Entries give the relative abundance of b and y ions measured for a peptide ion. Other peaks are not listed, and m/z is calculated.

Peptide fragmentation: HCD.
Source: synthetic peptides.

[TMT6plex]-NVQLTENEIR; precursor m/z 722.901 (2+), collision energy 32
175.12; 769 y1 | 288.20; 999 y2 | 344.21; 609 b1 | 417.25; 40 y3 | 443.28; 390 b2 | 531.29; 330 y4 | 571.34; 509 b3 | 660.33; 60 y5
684.42; 370 b4 | 761.38; 190 y6 | 785.47; 240 b5 | 874.46; 190 y7 | 914.51; 300 b6 | 1002.52; 290 y8 | 1028.56; 160 b7 | 1101.59; 250 y9
1157.60; 509 b8 | 1270.68; 140 b9

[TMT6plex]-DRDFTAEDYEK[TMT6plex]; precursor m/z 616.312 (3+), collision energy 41
251.15; 120 b2^2 | 308.67; 569 b3^2 | 345.20; 190 b1 | 376.28; 769 y1 | 382.20; 50 b4^2 | 432.72; 150 b5^2 | 468.24; 130 b6^2 | 501.30; 60 b2
505.32; 609 y2 | 532.76; 220 b7^2 | 590.28; 999 b8^2 | 668.38; 579 y3 | 671.81; 70 b9^2 | 736.33; 60 b10^2 | 751.87; 60 y10^2 | 763.39; 40 b4
783.41; 310 y4 | 864.44; 60 b5 | 912.45; 140 y5 | 935.48; 60 b6 | 983.49; 110 y6 | 1064.52; 80 b7 | 1084.54; 40 y7 | 1179.55; 300 b8
1231.60; 40 y8 | 1346.63; 20 y9 | 1471.65; 30 b10

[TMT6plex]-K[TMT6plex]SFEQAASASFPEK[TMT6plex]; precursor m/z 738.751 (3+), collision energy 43
294.22; 50 b1^2 | 301.69; 130 y3^2 | 337.73; 100 b2^2 | 376.28; 629 y1 | 411.27; 130 b3^2 | 475.79; 579 b4^2 | 505.32; 240 y2 | 539.82; 999 b5^2
575.34; 609 b6^2 | 587.43; 110 b1 | 602.37; 859 y3 | 610.86; 350 b7^2 | 654.37; 170 b8^2 | 674.46; 50 b2 | 689.89; 40 b9^2 | 733.41; 20 b10^2
749.44; 100 y4 | 821.53; 30 b3 | 836.47; 60 y5 | 907.51; 30 y6 | 950.57; 90 b4 | 994.54; 40 y7 | 1065.58; 20 y8 | 1078.63; 60 b5
1149.67; 30 b6 | 1220.70; 20 b7 | 1307.74; 10 b8 | 1378.77; 10 b9

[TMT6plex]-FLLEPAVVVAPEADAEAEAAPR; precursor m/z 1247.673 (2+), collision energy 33
272.17; 50 y2 | 343.21; 20 y3 | 377.24; 210 b1 | 414.25; 90 y4 | 490.32; 300 b2 | 543.29; 10 y5 | 603.41; 350 b3 | 614.33; 70 y6
732.45; 999 b4 | 814.41; 210 y8 | 829.50; 30 b5 | 900.54; 110 b6 | 929.43; 10 y9 | 999.61; 150 b7 | 1000.47; 20 y10 | 1098.68; 120 b8
1197.74; 90 b9 | 1226.56; 160 y12 | 1268.78; 90 b10 | 1297.60; 90 y13 | 1396.67; 90 y14 | 1495.74; 80 y15 | 1594.81; 20 y16 | 1762.90; 160 y18
1891.94; 20 y19

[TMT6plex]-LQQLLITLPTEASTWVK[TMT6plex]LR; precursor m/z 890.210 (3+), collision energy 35
175.12; 375 y1 | 343.25; 375 b1 | 471.31; 187 b2 | 595.37; 312 y8^2 | 599.37; 999 b3 | 712.46; 812 b4 | 744.53; 125 y4 | 758.94; 874 y11^2
815.48; 187 y12^2 | 825.54; 874 b5 | 866.00; 125 y13^2 | 922.55; 187 y14^2 | 938.62; 562 b6 | 979.09; 125 y15^2 | 1031.66; 187 y6 | 1039.67; 624 b7
1118.69; 250 y7 | 1152.76; 312 b8 | 1189.73; 312 y8 | 1516.87; 937 y11 | 1731.00; 125 y13

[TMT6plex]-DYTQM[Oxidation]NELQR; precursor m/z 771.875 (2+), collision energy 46
175.12; 869 y1 | 303.18; 140 y2 | 345.20; 999 b1 | 416.26; 330 y3 | 467.72; 10 y7^2 | 508.26; 490 b2 | 545.30; 80 y4 | 609.31; 549 b3
659.35; 180 y5 | 737.37; 480 b4 | 884.40; 10 b5 | 934.44; 160 y7 | 1035.49; 90 y8

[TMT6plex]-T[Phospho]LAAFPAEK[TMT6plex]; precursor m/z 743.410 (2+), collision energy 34
337.21; 30 y4^2 | 376.28; 360 y1 | 410.74; 10 y5^2 | 411.18; 270 b1 | 505.32; 120 y2 | 524.27; 50 b2 | 576.36; 50 y3 | 595.31; 140 b3
666.34; 130 b4 | 673.41; 999 y4 | 813.41; 90 b5 | 820.48; 220 y5 | 891.51; 160 y6 | 962.55; 130 y7 | 1075.63; 110 y8